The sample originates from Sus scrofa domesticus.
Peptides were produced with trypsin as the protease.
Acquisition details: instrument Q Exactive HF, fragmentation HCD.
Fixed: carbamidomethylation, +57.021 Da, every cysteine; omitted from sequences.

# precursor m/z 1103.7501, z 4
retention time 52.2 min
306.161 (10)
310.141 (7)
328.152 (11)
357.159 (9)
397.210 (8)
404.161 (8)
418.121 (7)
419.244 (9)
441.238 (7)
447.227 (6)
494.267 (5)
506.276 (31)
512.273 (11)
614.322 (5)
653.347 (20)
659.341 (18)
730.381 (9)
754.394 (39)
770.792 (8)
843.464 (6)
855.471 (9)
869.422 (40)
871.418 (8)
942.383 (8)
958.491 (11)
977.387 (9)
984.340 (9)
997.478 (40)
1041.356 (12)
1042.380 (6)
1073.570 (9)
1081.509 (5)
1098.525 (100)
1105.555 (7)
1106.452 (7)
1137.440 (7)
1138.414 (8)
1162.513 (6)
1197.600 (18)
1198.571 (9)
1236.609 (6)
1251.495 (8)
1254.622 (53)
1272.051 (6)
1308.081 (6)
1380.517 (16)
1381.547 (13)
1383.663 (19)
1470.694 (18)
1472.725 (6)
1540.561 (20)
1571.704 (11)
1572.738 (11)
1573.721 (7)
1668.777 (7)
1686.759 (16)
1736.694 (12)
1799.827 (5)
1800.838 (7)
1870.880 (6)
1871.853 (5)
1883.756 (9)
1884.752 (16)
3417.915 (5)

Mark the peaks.
y2 +MR	306.161
y3 +L	419.244
y4 +S	506.276
y5 +F	653.347
y6 +T	754.394
y7 +D	869.422
y8 +Q	997.478
y9 +T	1098.525
y10 +V	1197.600
y11 +G	1254.622
y12 +E	1383.663
y13 +S	1470.694
y15 +DT	1686.759
y16 +L	1799.827
y17 +A	1870.880
b3 +DKC	404.161
b7	984.340
b8 +G	1041.356
b9 +P	1138.414
b10 +L	1251.495
b12 +EC	1540.561
b12 2+	770.792
b14 +PV	1736.694
b15 +F	1883.756
b15 2+	942.383
b19 2+	1162.513
y9-NH3	1081.509
y11-H2O	1236.609
y15-H2O	1668.777
y28-NH3 2+	1572.738
internal PTE-H2O	310.141
internal PTE	328.152
internal CPV	357.159
internal GPLE	397.210
internal CPC	418.121
internal PTEL	441.238
internal FALD	447.227
internal PTELA	512.273
internal PTELAF	659.341
y16 isotope	1800.838
b15 isotope	1884.752

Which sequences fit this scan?
DKCPCCYGPLECPVFPTELAFALDTSEGVTQDTFSLMR (secure, 99%)

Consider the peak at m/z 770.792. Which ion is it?
You are looking at b12 2+ at m/z 770.792, which corresponds to the first 12 residues (DKCPCCYGPLEC), charge 2+.

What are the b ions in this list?
b3, b7, b8, b9, b10, b12, b14, b15 and b19.

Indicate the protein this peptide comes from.
Collagen alpha-3(VI) chain (COL6A3, A0A8D0XST9), residues 2384 to 2421; the same sequence is also encoded elsewhere (other genes: 39).